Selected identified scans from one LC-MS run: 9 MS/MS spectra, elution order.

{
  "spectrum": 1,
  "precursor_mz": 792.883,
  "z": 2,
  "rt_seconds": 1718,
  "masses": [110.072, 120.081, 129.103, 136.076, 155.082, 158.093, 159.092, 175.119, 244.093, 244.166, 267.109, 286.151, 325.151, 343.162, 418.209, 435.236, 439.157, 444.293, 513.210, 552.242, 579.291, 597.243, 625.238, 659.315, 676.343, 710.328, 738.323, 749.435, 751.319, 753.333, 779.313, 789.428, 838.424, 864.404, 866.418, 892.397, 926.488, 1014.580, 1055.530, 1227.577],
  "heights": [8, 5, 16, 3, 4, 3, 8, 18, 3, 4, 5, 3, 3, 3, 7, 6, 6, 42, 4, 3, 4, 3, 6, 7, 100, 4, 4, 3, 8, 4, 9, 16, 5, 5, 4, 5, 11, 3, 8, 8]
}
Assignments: 175.12 [y1]; 435.24 [y3]; 579.29 [y5]; 676.34 [y6]; 789.43 [y7]; 926.49 [y8]; 1055.53 [y9]; 1227.58 [y11]; 158.09 [y1-NH3]; 418.21 [y3-NH3]; 659.32 [y6-NH3]; 513.21 [b4-NH3]; 779.31 [b6-NH3]; 892.40 [b7-NH3]; 155.08 [int(PG)]; 267.11 [int(EH)]; 439.16 [int(GDEH)]; 110.07 [Imm-H]; 136.08 [Imm-Y]; 159.09 [Imm-W]
Suggested sequence: [Carbamyl]-KWGDEHIPGSPYR, firm
Calculated mass: 1583.7481 Da | Taxon: Homo sapiens | Neutral mass: 1583.751 Da

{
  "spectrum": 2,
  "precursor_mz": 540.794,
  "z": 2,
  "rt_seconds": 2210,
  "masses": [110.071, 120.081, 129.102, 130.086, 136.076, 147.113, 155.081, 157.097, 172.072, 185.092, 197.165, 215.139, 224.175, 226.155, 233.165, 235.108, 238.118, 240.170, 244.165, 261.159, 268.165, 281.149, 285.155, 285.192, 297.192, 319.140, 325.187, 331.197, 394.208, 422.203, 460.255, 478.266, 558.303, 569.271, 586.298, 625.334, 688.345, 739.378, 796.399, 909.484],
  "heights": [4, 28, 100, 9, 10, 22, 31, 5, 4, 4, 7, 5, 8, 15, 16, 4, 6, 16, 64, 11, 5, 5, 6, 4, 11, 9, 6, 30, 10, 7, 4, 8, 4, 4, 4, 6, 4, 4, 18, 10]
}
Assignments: 147.11 [y1]; 244.17 [y2]; 331.20 [y3]; 478.27 [y4]; 625.33 [y5]; 739.38 [y6]; 796.40 [y7]; 909.48 [y8]; 285.19 [b2]; 129.10 [y1-H2O]; 130.09 [y1-NH3]; 226.16 [y2-H2O]; 460.26 [y4-H2O]; 268.17 [b2-NH3]; 325.19 [b3-NH3]; 586.30 [b5-NH3]; 157.10 [int(SP-CO)]; 172.07 [int(GN)]; 185.09 [int(SP)]; 235.11 [int(FS)]; 285.16 [int(LGN)]; 319.14 [int(GNF)]; 120.08 [Imm-F]
Suggested sequence: [Carbamyl]-KLGNFFSPK, firm
Calculated mass: 1079.5764 Da | Taxon: Homo sapiens | Neutral mass: 1079.573 Da

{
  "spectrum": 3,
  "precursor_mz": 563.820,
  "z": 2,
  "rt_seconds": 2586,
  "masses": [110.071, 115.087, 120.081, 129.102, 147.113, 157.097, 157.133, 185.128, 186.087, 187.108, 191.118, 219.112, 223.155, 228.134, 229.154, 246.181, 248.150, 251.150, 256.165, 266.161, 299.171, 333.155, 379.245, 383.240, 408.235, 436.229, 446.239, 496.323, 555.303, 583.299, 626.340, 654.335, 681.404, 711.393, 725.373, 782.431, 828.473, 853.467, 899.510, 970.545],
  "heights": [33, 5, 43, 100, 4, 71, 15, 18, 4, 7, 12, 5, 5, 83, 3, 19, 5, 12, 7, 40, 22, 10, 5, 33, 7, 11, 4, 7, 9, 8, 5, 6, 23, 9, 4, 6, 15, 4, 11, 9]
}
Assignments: 246.18 [y2]; 383.24 [y3]; 496.32 [y4]; 681.40 [y6]; 828.47 [y7]; 899.51 [y8]; 970.55 [y9]; 157.10 [b1]; 228.13 [b2]; 299.17 [b3]; 446.24 [b4]; 229.15 [y2-NH3]; 129.10 [a1]; 555.30 [parent-NH3++]; 186.09 [int(GQ)]; 191.12 [int(AF-CO)]; 219.11 [int(AF)]; 223.16 [int(LH-CO)]; 251.15 [int(LH)]; 266.16 [int(HK)]; 333.16 [int(FGQ)]; 379.25 [int(LHK)]; 436.23 [int(GQLH)]; 110.07 [Imm-H]; 120.08 [Imm-F]
Suggested sequence: [Carbamyl]-LAAFGQLHKV, firm
Calculated mass: 1125.6295 Da | Taxon: Homo sapiens | Neutral mass: 1125.625 Da

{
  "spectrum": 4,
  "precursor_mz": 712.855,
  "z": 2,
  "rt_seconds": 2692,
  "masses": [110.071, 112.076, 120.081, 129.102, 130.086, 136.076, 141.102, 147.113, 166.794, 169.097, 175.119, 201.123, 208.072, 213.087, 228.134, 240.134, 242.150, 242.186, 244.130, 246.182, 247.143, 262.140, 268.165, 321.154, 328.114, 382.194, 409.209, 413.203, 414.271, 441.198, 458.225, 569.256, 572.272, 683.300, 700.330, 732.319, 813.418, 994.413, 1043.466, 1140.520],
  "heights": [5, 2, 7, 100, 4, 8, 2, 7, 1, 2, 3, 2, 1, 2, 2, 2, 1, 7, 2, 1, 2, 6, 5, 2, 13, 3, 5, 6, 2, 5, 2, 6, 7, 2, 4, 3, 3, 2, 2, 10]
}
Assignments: 147.11 [y1]; 262.14 [y2]; 409.21 [y3]; 572.27 [y4]; 700.33 [y5]; 813.42 [y6]; 1043.47 [y8]; 1140.52 [y9]; 130.09 [y1-NH3]; 244.13 [y2-H2O]; 683.30 [y5-NH3]; 268.17 [b2-NH3]; 129.10 [a1]; 213.09 [int(PD)]; 242.15 [int(IQ)]; 328.11 [int(PDD)]; 441.20 [int(PDDI)]; 569.26 [int(PDDIQ)]; 732.32 [int(PDDIQY)]; 120.08 [Imm-F]; 136.08 [Imm-Y]
Suggested sequence: [Carbamyl]-LKPDDIQYFDK, firm
Calculated mass: 1423.6983 Da | Taxon: Homo sapiens | Neutral mass: 1423.695 Da

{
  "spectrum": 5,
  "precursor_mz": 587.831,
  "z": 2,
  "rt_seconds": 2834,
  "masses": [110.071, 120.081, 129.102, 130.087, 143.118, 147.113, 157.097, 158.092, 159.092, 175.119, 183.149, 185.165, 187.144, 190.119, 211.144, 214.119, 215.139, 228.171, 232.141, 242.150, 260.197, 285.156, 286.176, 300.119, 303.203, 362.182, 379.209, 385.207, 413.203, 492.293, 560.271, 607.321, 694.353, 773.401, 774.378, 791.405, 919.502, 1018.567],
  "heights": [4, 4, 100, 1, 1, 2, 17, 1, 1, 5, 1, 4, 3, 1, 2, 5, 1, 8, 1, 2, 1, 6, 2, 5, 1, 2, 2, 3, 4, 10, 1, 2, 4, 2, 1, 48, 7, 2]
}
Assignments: 175.12 [y1]; 232.14 [y2]; 379.21 [y3]; 492.29 [y4]; 607.32 [y5]; 694.35 [y6]; 791.41 [y7]; 919.50 [y8]; 1018.57 [y9]; 157.10 [b1]; 158.09 [y1-NH3]; 362.18 [y3-NH3]; 773.40 [y7-H2O]; 774.38 [y7-NH3]; 129.10 [a1]; 228.17 [a2]; 300.12 [int(PSD)]; 413.20 [int(PSDI)]; 560.27 [int(PSDIF)]; 120.08 [Imm-F]
Suggested sequence: [Carbamyl]-IVKPSDIFGR, firm
Calculated mass: 1173.6506 Da | Taxon: Homo sapiens | Neutral mass: 1173.647 Da

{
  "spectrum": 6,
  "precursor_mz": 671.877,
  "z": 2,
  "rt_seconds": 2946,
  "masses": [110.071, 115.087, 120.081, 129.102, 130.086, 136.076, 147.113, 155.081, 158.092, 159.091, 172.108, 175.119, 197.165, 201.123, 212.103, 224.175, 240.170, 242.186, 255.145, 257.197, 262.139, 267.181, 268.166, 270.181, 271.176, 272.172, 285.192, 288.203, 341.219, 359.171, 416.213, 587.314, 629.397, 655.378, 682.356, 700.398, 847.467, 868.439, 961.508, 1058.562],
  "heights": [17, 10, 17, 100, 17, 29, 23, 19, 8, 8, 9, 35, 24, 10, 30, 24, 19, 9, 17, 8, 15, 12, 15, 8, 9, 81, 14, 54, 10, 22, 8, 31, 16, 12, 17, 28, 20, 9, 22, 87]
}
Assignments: 175.12 [y1]; 272.17 [y2]; 587.31 [y5]; 700.40 [y6]; 847.47 [y7]; 961.51 [y8]; 1058.56 [y9]; 172.11 [b1]; 285.19 [b2]; 158.09 [y1-NH3]; 255.15 [y2-NH3]; 267.18 [b2-H2O]; 268.17 [b2-NH3]; 257.20 [a2]; 201.12 [int(LS)]; 212.10 [int(PN)]; 359.17 [int(PNF)]; 120.08 [Imm-F]
Suggested sequence: [Carbamyl]-KLPNFLSVEPR, firm
Calculated mass: 1341.7405 Da | Taxon: Homo sapiens | Neutral mass: 1341.739 Da

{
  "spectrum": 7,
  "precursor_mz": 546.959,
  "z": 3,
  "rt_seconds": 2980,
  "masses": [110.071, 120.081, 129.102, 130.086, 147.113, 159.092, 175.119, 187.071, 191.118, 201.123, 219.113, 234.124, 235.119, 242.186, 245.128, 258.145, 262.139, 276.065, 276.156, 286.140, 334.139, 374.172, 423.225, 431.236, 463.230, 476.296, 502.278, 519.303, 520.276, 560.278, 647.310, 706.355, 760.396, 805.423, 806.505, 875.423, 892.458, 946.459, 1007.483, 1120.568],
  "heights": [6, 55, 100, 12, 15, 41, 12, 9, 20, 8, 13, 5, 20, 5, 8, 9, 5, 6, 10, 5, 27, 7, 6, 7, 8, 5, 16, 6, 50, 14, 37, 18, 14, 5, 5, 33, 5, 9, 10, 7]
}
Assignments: 147.11 [y1]; 276.16 [y2]; 423.23 [y3]; 520.28 [y4]; 706.36 [y5]; 805.42 [y6]; 892.46 [y7]; 1007.48 [y8]; 1120.57 [y9]; 519.30 [b4]; 130.09 [y1-NH3]; 258.15 [y2-H2O]; 875.42 [y7-NH3]; 502.28 [b4-NH3]; 129.10 [a1]; 235.12 [int(PH)]; 245.13 [int(PF)]; 374.17 [int(PFE)]; 463.23 [int(PHID)]; 476.30 [int(KPHI)]; 110.07 [Imm-H]; 120.08 [Imm-F]; 159.09 [Imm-W]
Suggested sequence: [Carbamyl]-IKPHIDSVWPFEK, firm
Calculated mass: 1637.8566 Da | Taxon: Homo sapiens | Neutral mass: 1637.855 Da

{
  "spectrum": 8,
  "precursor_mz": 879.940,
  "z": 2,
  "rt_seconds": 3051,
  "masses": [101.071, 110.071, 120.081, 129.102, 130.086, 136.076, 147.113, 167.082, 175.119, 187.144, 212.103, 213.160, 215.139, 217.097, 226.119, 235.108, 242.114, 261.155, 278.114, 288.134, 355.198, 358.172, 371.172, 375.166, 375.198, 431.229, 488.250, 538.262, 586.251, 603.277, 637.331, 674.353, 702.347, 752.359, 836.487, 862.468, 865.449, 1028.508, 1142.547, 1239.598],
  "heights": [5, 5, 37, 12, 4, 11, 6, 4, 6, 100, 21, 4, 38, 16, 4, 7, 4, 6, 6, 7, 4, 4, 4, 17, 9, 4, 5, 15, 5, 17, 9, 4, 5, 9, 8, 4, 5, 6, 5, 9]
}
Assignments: 147.11 [y1]; 261.16 [y2]; 375.20 [y3]; 538.26 [y4]; 637.33 [y5]; 752.36 [y6]; 865.45 [y7]; 1028.51 [y8]; 1142.55 [y9]; 1239.60 [y10]; 215.14 [b2]; 129.10 [y1-H2O]; 130.09 [y1-NH3]; 358.17 [y3-NH3]; 431.23 [b4-H2O]; 187.14 [a2]; 212.10 [int(PN)]; 217.10 [int(FS-H2O)]; 235.11 [int(FS)]; 278.11 [int(NY)]; 375.17 [int(PNY)]; 488.25 [int(PNYL)]; 603.28 [int(PNYLD)]; 702.35 [int(PNYLDV)]; 120.08 [Imm-F]; 136.08 [Imm-Y]
Suggested sequence: TIFSAPNYLDVYNNK, firm
Calculated mass: 1757.8625 Da | Neutral mass: 1757.865 Da

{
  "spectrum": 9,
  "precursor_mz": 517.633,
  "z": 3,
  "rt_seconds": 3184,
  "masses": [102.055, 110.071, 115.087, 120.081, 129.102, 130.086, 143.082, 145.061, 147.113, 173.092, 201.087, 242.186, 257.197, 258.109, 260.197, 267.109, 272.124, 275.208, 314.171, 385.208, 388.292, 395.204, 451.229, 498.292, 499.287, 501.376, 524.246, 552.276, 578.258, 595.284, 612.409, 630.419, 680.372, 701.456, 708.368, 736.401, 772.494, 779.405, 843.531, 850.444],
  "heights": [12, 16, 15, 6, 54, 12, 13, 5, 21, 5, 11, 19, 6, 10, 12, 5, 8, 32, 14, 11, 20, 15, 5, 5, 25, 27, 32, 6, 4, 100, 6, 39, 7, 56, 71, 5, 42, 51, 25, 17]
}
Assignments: 147.11 [y1]; 275.21 [y2]; 388.29 [y3]; 501.38 [y4]; 630.42 [y5]; 701.46 [y6]; 772.49 [y7]; 843.53 [y8]; 145.06 [b1]; 395.20 [b3]; 524.25 [b4]; 595.28 [b5]; 708.37 [b6]; 779.41 [b7]; 850.44 [b8]; 129.10 [y1-H2O]; 130.09 [y1-NH3]; 257.20 [y2-H2O]; 612.41 [y5-H2O]; 680.37 [a6]; 115.09 [int(AA-CO)]; 143.08 [int(AA)]; 173.09 [int(EA-CO)]; 201.09 [int(EA)]; 242.19 [int(LK)]; 267.11 [int(HE)]; 272.12 [int(AAE)]; 314.17 [int(EAL)]; 385.21 [int(EALA)]; 451.23 [int(LHEA)]; 102.06 [Imm-E]; 110.07 [Imm-H]
Suggested sequence: [Carbamyl]-TLHEALAAAELLKK, firm
Calculated mass: 1549.8828 Da | Taxon: Homo sapiens | Neutral mass: 1549.877 Da

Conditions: Sample from Homo sapiens. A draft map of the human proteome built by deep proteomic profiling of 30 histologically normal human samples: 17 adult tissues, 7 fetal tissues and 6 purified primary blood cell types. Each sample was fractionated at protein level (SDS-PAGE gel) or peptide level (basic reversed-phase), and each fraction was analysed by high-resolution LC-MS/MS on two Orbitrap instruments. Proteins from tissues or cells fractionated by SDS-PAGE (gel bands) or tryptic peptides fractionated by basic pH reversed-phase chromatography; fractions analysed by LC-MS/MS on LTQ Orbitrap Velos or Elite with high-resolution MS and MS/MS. The sample: clinical group: histologically normal; time: adult; material: monocytes; extract: basic reversed-phase peptide fractionation; method: basic reversed-phase fractionation, LTQ Orbitrap Velos; fraction: 14. The method of fragmentation was HCD.